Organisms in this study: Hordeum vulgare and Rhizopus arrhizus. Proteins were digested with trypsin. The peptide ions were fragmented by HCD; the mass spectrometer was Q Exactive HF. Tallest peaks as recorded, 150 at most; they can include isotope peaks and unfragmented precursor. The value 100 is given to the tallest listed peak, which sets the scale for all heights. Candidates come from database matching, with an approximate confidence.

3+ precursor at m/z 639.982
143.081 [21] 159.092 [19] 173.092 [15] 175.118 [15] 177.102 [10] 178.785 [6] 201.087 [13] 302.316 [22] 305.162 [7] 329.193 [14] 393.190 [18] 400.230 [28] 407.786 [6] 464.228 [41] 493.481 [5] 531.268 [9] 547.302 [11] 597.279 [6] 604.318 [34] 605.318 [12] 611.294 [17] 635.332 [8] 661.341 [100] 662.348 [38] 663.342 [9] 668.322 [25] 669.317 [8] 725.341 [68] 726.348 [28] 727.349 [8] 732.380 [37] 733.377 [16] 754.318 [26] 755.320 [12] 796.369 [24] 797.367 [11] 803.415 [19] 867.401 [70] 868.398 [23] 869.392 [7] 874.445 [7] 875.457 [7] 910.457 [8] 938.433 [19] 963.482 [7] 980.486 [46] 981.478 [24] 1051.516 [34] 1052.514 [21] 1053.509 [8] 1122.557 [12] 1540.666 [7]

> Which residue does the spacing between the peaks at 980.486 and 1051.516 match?
The two peaks differ by 71.030; this matches alanine (A), residue mass 71.037.

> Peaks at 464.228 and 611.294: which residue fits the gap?
The separation is 147.066, consistent with phenylalanine (F) at residue mass 147.068.

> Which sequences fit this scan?
AEWTHELLAAAGGFAAM[+15.9949]R
Reliability: 99%
Alternative assignments: nothing close

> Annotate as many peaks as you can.
143.081 = int AA; 159.092 = immonium W; 173.092 = a2+; 175.118 = y1+; 201.087 = b2+; 329.193 = y3-CH4SO+; 393.190 = y3+; 400.230 = y4-CH4SO+; 464.228 = y4+; 547.302 = y5-CH4SO+; 604.318 = y6-CH4SO+; 605.318 = y6-CH4SO+ iso1; 611.294 = y5+; 661.341 = y7-CH4SO+; 662.348 = y7-CH4SO+ iso1; 668.322 = y6+; 725.341 = y7+; 726.348 = y7+ iso1; 727.349 = y7+ iso2; 732.380 = y8-CH4SO+; 733.377 = y8-CH4SO+ iso1; 754.318 = b6+; 755.320 = b6+ iso1; 796.369 = y8+; 797.367 = y8+ iso1; 803.415 = y9-CH4SO+; 867.401 = b7+; 868.398 = b7+ iso1; 938.433 = y10+; 980.486 = b8+; 1051.516 = b9+; 1052.514 = b9+ iso1; 1053.509 = b9+ iso2; 1122.557 = b10+

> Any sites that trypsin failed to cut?
The peptide contains none.

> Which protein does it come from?
CipC protein (G6F51_004274, A0A9P7CDF4, Rhizopus oryzae), residues 18 to 35; number of other genes with the same peptide: 1.